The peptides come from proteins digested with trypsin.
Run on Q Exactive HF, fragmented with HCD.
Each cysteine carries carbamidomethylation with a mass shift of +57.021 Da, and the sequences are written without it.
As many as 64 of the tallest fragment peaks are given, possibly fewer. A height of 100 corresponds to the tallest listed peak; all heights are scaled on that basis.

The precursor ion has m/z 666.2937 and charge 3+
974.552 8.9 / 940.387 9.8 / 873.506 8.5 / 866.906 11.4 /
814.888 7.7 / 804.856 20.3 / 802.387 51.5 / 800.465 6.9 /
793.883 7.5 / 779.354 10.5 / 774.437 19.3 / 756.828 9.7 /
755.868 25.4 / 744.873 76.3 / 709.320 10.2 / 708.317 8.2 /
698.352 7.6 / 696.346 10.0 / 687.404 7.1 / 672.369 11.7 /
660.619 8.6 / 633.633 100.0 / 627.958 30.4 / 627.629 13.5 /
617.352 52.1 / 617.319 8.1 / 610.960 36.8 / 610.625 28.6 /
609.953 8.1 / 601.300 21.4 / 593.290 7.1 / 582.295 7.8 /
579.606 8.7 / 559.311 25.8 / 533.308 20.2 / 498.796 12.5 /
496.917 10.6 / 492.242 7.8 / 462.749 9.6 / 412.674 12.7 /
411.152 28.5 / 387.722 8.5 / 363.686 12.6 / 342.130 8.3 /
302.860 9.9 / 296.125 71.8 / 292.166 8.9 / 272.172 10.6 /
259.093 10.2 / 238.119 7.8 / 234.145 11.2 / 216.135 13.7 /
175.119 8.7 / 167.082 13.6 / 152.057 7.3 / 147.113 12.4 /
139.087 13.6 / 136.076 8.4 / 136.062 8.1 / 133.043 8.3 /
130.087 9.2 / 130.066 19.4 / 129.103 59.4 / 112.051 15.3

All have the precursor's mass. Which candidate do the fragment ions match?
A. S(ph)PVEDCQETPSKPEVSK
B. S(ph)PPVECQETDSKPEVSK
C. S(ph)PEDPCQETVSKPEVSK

Answer: C (S(ph)PEDPCQETVSKPEVSK).

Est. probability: 0.99
Fragment ions: y1-18 129.103 | y1-17 130.087 | immonium C(cam) 133.043 | y1 147.113 | b2-98 167.082 | y2-18 216.135 | y2 234.145 | b3-98 296.125 | int PED 342.130 | y7(2+) 387.722 | b4-98 411.152 | y5 559.311 | y16(3+) 610.625 | y16(3+)+i 610.960 | prec-98(3+) 633.633 | prec-17(3+) 660.619 | y6 687.404 | y12(2+) 696.346 | y13(2+) 744.873 | y7 774.437 | y14(2+) 802.387 | y15(2+) 866.906 | y8 873.506 | y9 974.552